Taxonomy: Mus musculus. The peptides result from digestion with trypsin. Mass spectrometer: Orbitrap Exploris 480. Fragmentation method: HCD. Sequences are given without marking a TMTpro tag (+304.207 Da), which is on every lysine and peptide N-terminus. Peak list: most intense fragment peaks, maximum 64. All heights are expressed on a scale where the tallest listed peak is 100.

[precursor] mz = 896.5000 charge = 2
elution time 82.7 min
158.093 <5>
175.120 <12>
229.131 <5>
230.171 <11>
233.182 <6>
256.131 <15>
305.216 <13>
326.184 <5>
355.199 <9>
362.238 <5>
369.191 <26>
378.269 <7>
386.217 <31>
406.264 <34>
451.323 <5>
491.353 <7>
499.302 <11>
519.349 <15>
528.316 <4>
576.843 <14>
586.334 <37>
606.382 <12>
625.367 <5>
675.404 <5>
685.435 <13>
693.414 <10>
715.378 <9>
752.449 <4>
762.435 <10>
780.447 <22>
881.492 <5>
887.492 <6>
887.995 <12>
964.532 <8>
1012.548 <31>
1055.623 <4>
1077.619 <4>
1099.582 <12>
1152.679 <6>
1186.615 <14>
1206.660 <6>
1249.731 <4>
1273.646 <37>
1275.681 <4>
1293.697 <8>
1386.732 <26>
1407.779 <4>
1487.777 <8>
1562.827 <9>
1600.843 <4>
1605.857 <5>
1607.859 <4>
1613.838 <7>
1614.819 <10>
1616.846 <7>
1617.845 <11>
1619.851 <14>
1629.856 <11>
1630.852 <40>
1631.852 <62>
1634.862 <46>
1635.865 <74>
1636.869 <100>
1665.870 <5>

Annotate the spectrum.
175.120 -> y1 +R, 386.217 -> y4 +PGG, 499.302 -> y5 +L, 586.334 -> y6 +S, 715.378 -> y7 +E, 1012.548 -> y10 +PSI, 1099.582 -> y11 +S, 1186.615 -> y12 +S, 1273.646 -> y13 +S, 1386.732 -> y14 +I, 406.264 -> b1 +T, 519.349 -> b2 +I, 606.382 -> b3 +S, 693.414 -> b4 +S, 780.447 -> b5 +S, 964.532 -> b7 +PS, 1077.619 -> b8 +I, 1206.660 -> b9 +E, 1293.697 -> b10 +S, 158.093 -> y1-NH3, 369.191 -> y4-NH3, 675.404 -> b4-H2O, 762.435 -> b5-H2O, 1275.681 -> b10-H2O, 378.269 -> a1, 491.353 -> a2, 752.449 -> a5, 887.492 -> parent-H2O++, 355.199 -> SLPG internal, 305.216 -> cleaved tag, 887.995 -> parent-H2O++ iso1

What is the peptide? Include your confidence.
  TISSSPSIESLPGGR [0.99]

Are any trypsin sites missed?
There are none.

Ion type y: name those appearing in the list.
y1, y4, y5, y6, y7, y10, y11, y12, y13 and y14.

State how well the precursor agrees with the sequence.
The calculated value is m/z 896.4922, and the resulting error is +8.7 ppm.

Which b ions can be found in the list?
b1, b2, b3, b4, b5, b7, b8, b9 and b10.